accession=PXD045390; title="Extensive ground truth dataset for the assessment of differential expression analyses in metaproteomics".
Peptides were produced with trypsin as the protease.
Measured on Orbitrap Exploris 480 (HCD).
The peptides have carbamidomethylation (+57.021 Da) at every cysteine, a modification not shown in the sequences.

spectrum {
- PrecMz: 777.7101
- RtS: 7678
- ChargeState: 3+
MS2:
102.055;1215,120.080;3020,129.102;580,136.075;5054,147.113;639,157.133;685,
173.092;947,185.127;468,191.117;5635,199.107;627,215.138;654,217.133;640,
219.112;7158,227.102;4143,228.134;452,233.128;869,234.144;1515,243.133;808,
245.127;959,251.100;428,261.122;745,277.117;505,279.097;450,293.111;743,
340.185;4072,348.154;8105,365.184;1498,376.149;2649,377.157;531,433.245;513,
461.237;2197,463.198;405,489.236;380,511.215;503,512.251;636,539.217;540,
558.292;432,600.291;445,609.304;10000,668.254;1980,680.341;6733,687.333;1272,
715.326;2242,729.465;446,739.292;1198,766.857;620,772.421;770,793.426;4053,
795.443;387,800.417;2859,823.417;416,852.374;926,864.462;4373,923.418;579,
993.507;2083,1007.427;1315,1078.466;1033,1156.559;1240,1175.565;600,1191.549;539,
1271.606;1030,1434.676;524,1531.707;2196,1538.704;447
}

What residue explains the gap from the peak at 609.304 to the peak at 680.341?
Observed difference: 71.037. Matching residue: alanine (A). Residue mass: 71.037.

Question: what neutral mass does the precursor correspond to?
2330.108 Da, from (m/z − 1.00728) × 3.

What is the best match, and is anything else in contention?
AFELPELPYDYEALAPFMSK
P(correct): 99%

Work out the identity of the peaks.
147.113 = y1; 234.144 = y2; 365.184 = y3; 512.251 = y4; 609.304 = y5; 680.341 = y6; 793.426 = y7; 864.462 = y8; 993.507 = y9; 1156.559 = y10; 1271.606 = y11; 1531.707 = y13; 219.112 = b2; 348.154 = b3; 461.237 = b4; 558.292 = b5; 687.333 = b6; 800.417 = b7; 1175.565 = b10; 1538.704 = b13; 129.102 = y1-18; 191.117 = a2; 433.245 = a4; 772.421 = a7; 157.133 = int AL-28; 185.127 = int AL; 199.107 = int PE-28; 215.138 = int EL-28; 217.133 = int PF-28; 227.102 = int PE; 233.128 = int PY-28; 243.133 = int EL; 245.127 = int PF; 251.100 = int YD-28; 261.122 = int PY; 277.117 = int FE; 279.097 = int YD; 293.111 = int YE; 340.185 = int ELP; 376.149 = int PYD; 463.198 = int PFMS; 489.236 = int LPYD; 668.254 = int PYDYE; 715.326 = int PELPYD; 739.292 = int PYDYEA; 102.055 = imm E; 120.080 = imm F; 136.075 = imm Y

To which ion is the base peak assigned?
m/z 609.304 is assigned as y5, that is, the last 5 residues (PFMSK), charge 1+.